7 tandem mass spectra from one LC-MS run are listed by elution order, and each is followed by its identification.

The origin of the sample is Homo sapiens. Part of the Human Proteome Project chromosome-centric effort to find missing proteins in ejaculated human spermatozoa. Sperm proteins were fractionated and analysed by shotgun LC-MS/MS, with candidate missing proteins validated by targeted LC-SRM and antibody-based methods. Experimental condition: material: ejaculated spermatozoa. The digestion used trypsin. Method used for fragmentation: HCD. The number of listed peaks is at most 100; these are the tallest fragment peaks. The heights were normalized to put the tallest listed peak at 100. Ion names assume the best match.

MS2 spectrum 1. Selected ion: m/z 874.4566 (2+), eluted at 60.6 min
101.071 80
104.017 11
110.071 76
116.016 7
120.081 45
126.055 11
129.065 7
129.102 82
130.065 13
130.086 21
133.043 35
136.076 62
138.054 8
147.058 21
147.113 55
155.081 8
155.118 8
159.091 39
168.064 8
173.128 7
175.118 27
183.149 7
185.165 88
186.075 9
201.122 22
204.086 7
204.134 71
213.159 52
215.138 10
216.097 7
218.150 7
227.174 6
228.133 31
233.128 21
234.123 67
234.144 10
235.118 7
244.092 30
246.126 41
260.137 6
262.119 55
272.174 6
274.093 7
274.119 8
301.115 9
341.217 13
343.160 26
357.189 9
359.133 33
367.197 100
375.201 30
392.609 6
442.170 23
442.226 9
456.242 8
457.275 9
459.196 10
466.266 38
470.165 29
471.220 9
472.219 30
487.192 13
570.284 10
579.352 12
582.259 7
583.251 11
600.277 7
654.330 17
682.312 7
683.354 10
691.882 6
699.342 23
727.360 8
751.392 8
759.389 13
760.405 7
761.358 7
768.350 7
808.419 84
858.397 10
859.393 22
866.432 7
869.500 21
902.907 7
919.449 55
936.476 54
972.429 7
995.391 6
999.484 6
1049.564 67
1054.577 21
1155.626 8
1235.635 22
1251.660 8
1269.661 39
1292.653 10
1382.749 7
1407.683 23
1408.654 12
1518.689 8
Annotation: [(147.113, "y1"), (204.134, "y2"), (367.197, "y3"), (466.266, "y4"), (579.352, "y5"), (751.392, "y7"), (808.419, "y8"), (936.476, "y9"), (1049.564, "y10"), (1235.635, "y11"), (1292.653, "y12"), (1407.683, "y13"), (213.159, "b2"), (341.217, "b3"), (456.242, "b4"), (699.342, "b6"), (129.102, "y1-H2O"), (130.086, "y1-NH3"), (919.449, "y9-NH3"), (682.312, "b6-NH3"), (185.165, "a2"), (216.097, "QN[Deamidated]-CO internal"), (228.133, "VQ internal"), (244.092, "QN[Deamidated] internal"), (301.115, "QN[Deamidated]G internal"), (343.160, "VQN[Deamidated] internal"), (357.189, "GWI internal"), (359.133, "N[Deamidated]GW internal"), (472.219, "N[Deamidated]GWI internal"), (487.192, "QN[Deamidated]GW internal"), (101.071, "Imm-Q"), (136.076, "Imm-Y"), (159.091, "Imm-W")]
Possible identities:
- IVQN[Deamidated]GWIQGGDIVYGK 99%

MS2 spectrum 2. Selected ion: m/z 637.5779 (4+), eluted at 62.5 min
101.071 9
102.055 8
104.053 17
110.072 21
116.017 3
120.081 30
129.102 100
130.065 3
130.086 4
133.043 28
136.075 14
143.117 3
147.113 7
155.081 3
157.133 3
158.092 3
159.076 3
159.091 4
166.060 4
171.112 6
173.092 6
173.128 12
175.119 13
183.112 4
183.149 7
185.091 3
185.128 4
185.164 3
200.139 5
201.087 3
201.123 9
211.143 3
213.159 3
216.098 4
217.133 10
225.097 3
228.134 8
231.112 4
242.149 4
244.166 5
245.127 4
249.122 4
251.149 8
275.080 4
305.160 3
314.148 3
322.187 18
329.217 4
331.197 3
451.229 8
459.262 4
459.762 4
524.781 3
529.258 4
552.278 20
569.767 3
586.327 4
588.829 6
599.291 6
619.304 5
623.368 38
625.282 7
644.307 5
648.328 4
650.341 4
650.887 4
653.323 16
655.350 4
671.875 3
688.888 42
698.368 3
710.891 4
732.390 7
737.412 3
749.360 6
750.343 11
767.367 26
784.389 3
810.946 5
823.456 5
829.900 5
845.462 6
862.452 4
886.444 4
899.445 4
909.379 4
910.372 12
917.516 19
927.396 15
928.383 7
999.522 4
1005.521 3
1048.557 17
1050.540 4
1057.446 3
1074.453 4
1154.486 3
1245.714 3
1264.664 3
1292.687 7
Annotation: [(175.119, "y1"), (322.187, "y2"), (451.229, "y3"), (552.278, "y4"), (653.323, "y5"), (767.367, "y6"), (927.396, "y7"), (201.123, "b2"), (329.217, "b3"), (623.368, "b12²⁺"), (688.888, "b13²⁺"), (737.412, "b14²⁺"), (810.946, "b15²⁺"), (158.092, "y1-NH3"), (305.160, "y2-NH3"), (749.360, "y6-H2O"), (750.343, "y6-NH3"), (909.379, "y7-H2O"), (910.372, "y7-NH3"), (1057.446, "y8-NH3"), (1154.486, "y9-NH3"), (183.112, "b2-H2O"), (173.128, "a2"), (102.055, "Imm-E"), (104.053, "Imm-M"), (120.081, "Imm-F"), (133.043, "Imm-C(cam)")]
Possible identities:
- SLKPLARPPGLDMPFC[Carbamidomethyl]NTTEFR 99%

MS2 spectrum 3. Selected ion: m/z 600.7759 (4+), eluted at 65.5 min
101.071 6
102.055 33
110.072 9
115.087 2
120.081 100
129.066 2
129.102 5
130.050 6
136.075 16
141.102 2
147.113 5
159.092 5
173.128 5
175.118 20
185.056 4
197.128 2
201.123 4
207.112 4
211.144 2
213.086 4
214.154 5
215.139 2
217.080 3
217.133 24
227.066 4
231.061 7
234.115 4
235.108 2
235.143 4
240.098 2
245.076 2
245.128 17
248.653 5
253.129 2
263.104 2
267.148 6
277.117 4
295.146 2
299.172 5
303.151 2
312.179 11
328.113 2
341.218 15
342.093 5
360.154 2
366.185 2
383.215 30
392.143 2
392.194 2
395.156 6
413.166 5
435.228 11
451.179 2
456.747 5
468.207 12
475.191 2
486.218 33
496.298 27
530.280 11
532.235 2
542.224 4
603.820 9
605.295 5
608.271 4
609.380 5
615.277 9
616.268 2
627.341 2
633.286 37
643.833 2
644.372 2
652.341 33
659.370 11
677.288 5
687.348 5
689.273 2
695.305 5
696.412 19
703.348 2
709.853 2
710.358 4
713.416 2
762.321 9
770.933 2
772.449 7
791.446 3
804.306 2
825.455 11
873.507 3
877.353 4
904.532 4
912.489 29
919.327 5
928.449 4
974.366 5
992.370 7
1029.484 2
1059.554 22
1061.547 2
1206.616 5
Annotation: [(175.118, "y1"), (312.179, "y2"), (383.215, "y3"), (496.298, "y4"), (248.653, "y4²⁺"), (609.380, "y5"), (696.412, "y6"), (825.455, "y7"), (912.489, "y8"), (456.747, "y8²⁺"), (1059.554, "y9"), (530.280, "y9²⁺"), (1206.616, "y10"), (603.820, "y10²⁺"), (652.341, "y11²⁺"), (435.228, "y11³⁺"), (709.853, "y12²⁺"), (295.146, "y2-NH3"), (366.185, "y3-NH3"), (643.833, "y11-NH3²⁺"), (173.128, "SI-CO internal"), (201.123, "SI internal"), (207.112, "SF-CO internal"), (213.086, "DP internal"), (217.080, "SE internal"), (217.133, "PF-CO internal"), (227.066, "ED-H2O internal"), (231.061, "DD internal"), (235.108, "SF internal"), (245.076, "ED internal"), (245.128, "PF internal"), (277.117, "FE internal"), (328.113, "DDP internal"), (360.154, "DPF internal"), (392.143, "FED internal"), (392.194, "PFF internal"), (451.179, "SSFE internal"), (608.271, "PFFSE internal"), (695.305, "PFFSES internal"), (102.055, "Imm-E"), (110.072, "Imm-H"), (120.081, "Imm-F")]
Possible identities:
- [Acetyl]-M[Oxidation]LNSSFEDDPFFSESILAHR 99%

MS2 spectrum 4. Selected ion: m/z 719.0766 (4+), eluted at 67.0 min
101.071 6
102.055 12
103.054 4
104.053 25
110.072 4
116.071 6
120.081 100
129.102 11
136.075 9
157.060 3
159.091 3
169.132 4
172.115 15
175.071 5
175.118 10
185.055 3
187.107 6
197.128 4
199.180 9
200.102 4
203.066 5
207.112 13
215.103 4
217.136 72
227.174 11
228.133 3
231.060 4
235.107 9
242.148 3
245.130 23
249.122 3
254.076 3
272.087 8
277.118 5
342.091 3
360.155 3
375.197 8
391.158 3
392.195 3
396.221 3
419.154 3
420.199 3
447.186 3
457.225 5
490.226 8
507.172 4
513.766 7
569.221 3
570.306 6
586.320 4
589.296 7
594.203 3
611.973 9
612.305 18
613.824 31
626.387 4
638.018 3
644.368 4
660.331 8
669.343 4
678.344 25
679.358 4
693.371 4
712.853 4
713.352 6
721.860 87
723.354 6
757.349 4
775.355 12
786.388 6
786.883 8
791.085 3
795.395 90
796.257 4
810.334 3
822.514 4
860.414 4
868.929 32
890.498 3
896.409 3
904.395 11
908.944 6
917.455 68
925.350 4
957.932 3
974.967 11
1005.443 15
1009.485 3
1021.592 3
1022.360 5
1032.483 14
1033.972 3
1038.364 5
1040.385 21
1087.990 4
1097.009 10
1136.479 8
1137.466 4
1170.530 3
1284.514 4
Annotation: [(175.118, "y1"), (420.199, "y3"), (457.225, "y7²⁺"), (513.766, "y8²⁺"), (570.306, "y9²⁺"), (613.824, "y10²⁺"), (678.344, "y11²⁺"), (721.860, "y12²⁺"), (795.395, "y13²⁺"), (868.929, "y14²⁺"), (917.455, "y15²⁺"), (611.973, "y15³⁺"), (974.967, "y16²⁺"), (1032.483, "y17²⁺"), (1097.009, "y18²⁺"), (1170.530, "y19²⁺"), (245.130, "b2"), (360.155, "b3"), (447.186, "b4"), (810.334, "b7"), (925.350, "b8"), (1040.385, "b9"), (1284.514, "b11"), (896.409, "y7-NH3"), (1009.485, "y8-NH3"), (669.343, "y11-H2O²⁺"), (712.853, "y12-H2O²⁺"), (713.352, "y12-NH3²⁺"), (786.388, "y13-H2O²⁺"), (786.883, "y13-NH3²⁺"), (860.414, "y14-NH3²⁺"), (908.944, "y15-NH3²⁺"), (1087.990, "y18-H2O²⁺"), (217.136, "a2"), (157.060, "SS-H2O internal"), (175.071, "SS internal"), (185.055, "N[Deamidated]S-H2O internal"), (199.180, "IL-CO internal"), (203.066, "N[Deamidated]S internal"), (207.112, "SF-CO internal"), (227.174, "IL internal"), (231.060, "DD internal"), (235.107, "SF internal"), (249.122, "FE-CO internal"), (277.118, "FE internal"), (392.195, "PFF internal"), (507.172, "FEDD internal"), (102.055, "Imm-E"), (104.053, "Imm-M"), (110.072, "Imm-H"), (120.081, "Imm-F"), (612.305, "y15³⁺ isotope")]
Possible identities:
- MLN[Deamidated]SSFEDDPFFSESILAHRENMR 99%

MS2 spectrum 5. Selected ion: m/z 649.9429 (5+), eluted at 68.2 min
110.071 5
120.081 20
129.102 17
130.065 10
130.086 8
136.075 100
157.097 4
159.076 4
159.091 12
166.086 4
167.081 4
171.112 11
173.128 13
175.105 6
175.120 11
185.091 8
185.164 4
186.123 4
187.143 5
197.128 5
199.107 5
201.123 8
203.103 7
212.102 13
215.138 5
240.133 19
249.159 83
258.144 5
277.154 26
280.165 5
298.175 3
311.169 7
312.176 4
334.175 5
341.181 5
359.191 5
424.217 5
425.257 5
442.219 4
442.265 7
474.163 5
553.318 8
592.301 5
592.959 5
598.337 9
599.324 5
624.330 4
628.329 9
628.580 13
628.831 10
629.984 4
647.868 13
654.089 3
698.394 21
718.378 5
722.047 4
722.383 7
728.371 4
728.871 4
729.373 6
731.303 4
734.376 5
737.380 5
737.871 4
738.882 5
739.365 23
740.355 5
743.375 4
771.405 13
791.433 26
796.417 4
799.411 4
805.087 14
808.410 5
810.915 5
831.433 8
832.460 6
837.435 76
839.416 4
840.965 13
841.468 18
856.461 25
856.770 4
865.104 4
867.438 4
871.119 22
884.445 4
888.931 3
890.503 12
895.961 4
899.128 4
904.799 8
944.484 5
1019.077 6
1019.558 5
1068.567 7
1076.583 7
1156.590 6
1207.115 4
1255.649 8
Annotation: [(175.120, "y1"), (312.176, "y2"), (425.257, "y3"), (553.318, "y4"), (298.175, "y7³⁺"), (598.337, "y9²⁺"), (647.868, "y10²⁺"), (698.394, "y11²⁺"), (791.433, "y12²⁺"), (840.965, "y13²⁺"), (890.503, "y14²⁺"), (1019.077, "y16²⁺"), (1076.583, "y17²⁺"), (1156.590, "y18²⁺"), (771.405, "y18³⁺"), (1207.115, "y19²⁺"), (805.087, "y19³⁺"), (1255.649, "y20²⁺"), (837.435, "y20³⁺"), (871.119, "y21³⁺"), (904.799, "y22³⁺"), (277.154, "b2"), (334.175, "b3"), (832.460, "y13-NH3²⁺"), (718.378, "b7-H2O"), (249.159, "a2"), (171.112, "LG internal"), (173.128, "SL-CO internal"), (185.091, "TT-H2O internal"), (187.143, "LT-CO internal"), (197.128, "LT-H2O internal"), (199.107, "TP internal"), (201.123, "SL internal"), (203.103, "TT internal"), (215.138, "LT internal"), (240.133, "EK-H2O internal"), (258.144, "EK internal"), (359.191, "GSLT internal"), (474.163, "PTC[Carbamidomethyl]D internal"), (731.303, "PTC[Carbamidomethyl]DEK internal"), (110.071, "Imm-H"), (120.081, "Imm-F"), (136.075, "Imm-Y"), (159.091, "Imm-W"), (841.468, "y13²⁺ isotope")]
Possible identities:
- YLGSLTTPTC[Carbamidomethyl]DEKVVWTVFREPIQLHR 99%

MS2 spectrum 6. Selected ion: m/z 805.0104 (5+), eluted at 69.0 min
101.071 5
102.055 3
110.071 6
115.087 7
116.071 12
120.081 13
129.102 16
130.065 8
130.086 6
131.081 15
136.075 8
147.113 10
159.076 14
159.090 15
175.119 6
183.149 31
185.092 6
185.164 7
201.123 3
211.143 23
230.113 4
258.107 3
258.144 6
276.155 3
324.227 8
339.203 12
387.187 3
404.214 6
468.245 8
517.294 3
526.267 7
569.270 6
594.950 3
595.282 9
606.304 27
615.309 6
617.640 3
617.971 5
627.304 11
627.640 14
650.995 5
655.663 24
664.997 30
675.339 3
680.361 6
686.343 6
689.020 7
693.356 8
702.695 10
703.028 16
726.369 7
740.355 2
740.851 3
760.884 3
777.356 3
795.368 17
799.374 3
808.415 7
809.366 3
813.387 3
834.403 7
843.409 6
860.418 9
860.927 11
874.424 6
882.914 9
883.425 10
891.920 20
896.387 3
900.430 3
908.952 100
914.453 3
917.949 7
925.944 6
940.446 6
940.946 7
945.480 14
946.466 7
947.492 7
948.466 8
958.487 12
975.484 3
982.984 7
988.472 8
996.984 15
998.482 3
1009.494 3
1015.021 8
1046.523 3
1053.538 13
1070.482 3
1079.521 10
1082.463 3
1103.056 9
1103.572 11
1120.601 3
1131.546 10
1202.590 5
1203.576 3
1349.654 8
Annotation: [(147.113, "y1"), (276.155, "y2"), (404.214, "y3"), (517.294, "y4"), (680.361, "y5"), (808.415, "y6"), (945.480, "y7"), (1131.546, "y8"), (1202.590, "y9"), (1349.654, "y10"), (675.339, "y10²⁺"), (860.418, "y13²⁺"), (908.952, "y14²⁺"), (606.304, "y14³⁺"), (958.487, "y15²⁺"), (1015.021, "y16²⁺"), (159.076, "b2"), (230.113, "b3"), (1079.521, "b10"), (834.403, "b15²⁺"), (891.920, "b16²⁺"), (594.950, "b16³⁺"), (940.446, "b17²⁺"), (627.304, "b17³⁺"), (996.984, "b18²⁺"), (664.997, "b18³⁺"), (1053.538, "b19²⁺"), (702.695, "b19³⁺"), (1103.056, "b20²⁺"), (129.102, "y1-H2O"), (130.086, "y1-NH3"), (258.144, "y2-H2O"), (387.187, "y3-NH3"), (795.368, "y12-NH3²⁺"), (900.430, "y14-NH3²⁺"), (760.884, "b14-H2O²⁺"), (882.914, "b16-H2O²⁺"), (988.472, "b18-NH3²⁺"), (131.081, "a2"), (183.149, "PI-CO internal"), (185.092, "PS internal"), (211.143, "PI internal"), (258.107, "QE internal"), (324.227, "PIL internal"), (339.203, "PLQ internal"), (468.245, "PLQE internal"), (615.309, "PLQEF internal"), (101.071, "Imm-Q"), (102.055, "Imm-E"), (110.071, "Imm-H"), (120.081, "Imm-F"), (136.075, "Imm-Y"), (159.090, "Imm-W"), (627.640, "b17³⁺ isotope"), (703.028, "b19³⁺ isotope"), (860.927, "y13²⁺ isotope"), (940.946, "b17²⁺ isotope")]
Possible identities:
- SAAENLKNNHPSKFEDPILVPLQEFAWHQYLQEK 99%

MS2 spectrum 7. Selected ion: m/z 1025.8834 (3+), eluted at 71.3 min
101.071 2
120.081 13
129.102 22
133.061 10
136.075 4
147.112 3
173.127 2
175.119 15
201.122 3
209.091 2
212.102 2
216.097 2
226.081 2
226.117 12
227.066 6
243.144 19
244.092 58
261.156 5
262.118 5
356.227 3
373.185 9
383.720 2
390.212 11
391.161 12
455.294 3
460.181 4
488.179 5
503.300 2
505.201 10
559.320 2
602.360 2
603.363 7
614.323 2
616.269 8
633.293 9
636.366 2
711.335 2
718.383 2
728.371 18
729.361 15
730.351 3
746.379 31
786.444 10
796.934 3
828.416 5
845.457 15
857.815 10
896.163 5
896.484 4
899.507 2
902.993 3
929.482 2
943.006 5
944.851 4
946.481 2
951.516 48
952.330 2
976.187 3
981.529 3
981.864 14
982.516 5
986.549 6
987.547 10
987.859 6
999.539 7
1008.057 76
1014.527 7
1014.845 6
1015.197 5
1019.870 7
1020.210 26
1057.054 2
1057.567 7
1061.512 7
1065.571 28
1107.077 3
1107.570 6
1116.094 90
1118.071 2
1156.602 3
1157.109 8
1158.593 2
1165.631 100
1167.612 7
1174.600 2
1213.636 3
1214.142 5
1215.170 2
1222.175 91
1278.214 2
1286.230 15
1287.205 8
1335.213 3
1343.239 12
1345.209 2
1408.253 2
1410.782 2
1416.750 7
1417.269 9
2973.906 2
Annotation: [(175.119, "y1"), (383.720, "y6²⁺"), (603.363, "y10²⁺"), (902.993, "y15²⁺"), (951.516, "y16²⁺"), (1008.057, "y17²⁺"), (1065.571, "y18²⁺"), (1116.094, "y19²⁺"), (1165.631, "y20²⁺"), (1222.175, "y21²⁺"), (1286.230, "y22²⁺"), (1343.239, "y23²⁺"), (1416.750, "y24²⁺"), (944.851, "y24³⁺"), (244.092, "b2"), (391.161, "b3"), (505.201, "b4"), (633.293, "b5"), (746.379, "b6"), (845.457, "b7"), (946.481, "b8"), (1061.512, "b9"), (1174.600, "b10"), (943.006, "y16-NH3²⁺"), (999.539, "y17-NH3²⁺"), (1057.054, "y18-NH3²⁺"), (1107.077, "y19-H2O²⁺"), (1107.570, "y19-NH3²⁺"), (1157.109, "y20-NH3²⁺"), (1408.253, "y24-NH3²⁺"), (226.081, "b2-H2O"), (227.066, "b2-NH3"), (488.179, "b4-NH3"), (616.269, "b5-NH3"), (728.371, "b6-H2O"), (729.361, "b6-NH3"), (828.416, "b7-NH3"), (929.482, "b8-NH3"), (1156.602, "b10-H2O"), (216.097, "a2"), (718.383, "a6"), (1019.870, "precursor-H2O³⁺"), (1020.210, "precursor-NH3³⁺"), (173.127, "VT-CO internal"), (201.122, "VT internal"), (212.102, "PN internal"), (243.144, "NK internal"), (262.118, "FN internal"), (356.227, "NKL internal"), (390.212, "FNK internal"), (455.294, "NKLV internal"), (503.300, "FNKL internal"), (101.071, "Imm-Q"), (120.081, "Imm-F")]
Possible identities:
- DQFNKLVTDLPNVQEEIVNIHNALRR 99%